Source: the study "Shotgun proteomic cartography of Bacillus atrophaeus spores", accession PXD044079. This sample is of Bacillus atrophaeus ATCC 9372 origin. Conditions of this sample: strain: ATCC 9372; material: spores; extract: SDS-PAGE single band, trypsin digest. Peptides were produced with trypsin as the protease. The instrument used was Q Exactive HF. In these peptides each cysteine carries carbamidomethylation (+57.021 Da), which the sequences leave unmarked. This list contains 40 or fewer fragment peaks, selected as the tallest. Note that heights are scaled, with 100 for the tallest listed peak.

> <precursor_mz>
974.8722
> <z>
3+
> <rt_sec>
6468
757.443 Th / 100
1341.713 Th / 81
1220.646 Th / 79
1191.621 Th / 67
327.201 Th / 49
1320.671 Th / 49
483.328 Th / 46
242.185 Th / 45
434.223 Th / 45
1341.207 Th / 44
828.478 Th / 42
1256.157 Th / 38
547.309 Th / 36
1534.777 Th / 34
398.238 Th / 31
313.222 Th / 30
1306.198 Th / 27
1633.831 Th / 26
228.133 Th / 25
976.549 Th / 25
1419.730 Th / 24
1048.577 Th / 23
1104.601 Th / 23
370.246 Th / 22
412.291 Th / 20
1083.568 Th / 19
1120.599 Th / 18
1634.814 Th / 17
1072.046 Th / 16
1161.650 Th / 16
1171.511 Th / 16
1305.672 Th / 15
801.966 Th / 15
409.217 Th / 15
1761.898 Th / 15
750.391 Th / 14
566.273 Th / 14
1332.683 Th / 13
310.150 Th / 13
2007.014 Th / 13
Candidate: LKAVAPSIHMIKVDVESEFAPIIGTEK
Assignment confidence: very strong
Modified residues: none
Error: +0.4 ppm
Matched intensity: 78%
Cleavages seen: 17 of 26
Residues the ladder does not order: L1-K2, P6-I8, H9-M10, E18-F19, P21-I22, G24-K27
Explained peaks: 757.44 y7 | 1341.71 y25++ isotope | 1220.65 y22++ | 1191.62 y11 | 1320.67 y12 | 483.33 b5 | 242.19 b2 | 434.22 y4 | 1341.21 y25++ | 828.48 y8 | 1256.16 y23++ | 547.31 y5 | 1534.78 y14 | 313.22 b3 | 1633.83 y15 | 1419.73 y13 | 1048.58 b10 | 1104.60 y10 | 370.25 int KAVA | 412.29 b4 | 1083.57 b20++ | 1072.05 y19++ | 1305.67 y24++ | 801.97 b15++ | 1761.90 y16 | 566.27 int PSIHM | 1332.68 y25-NH3++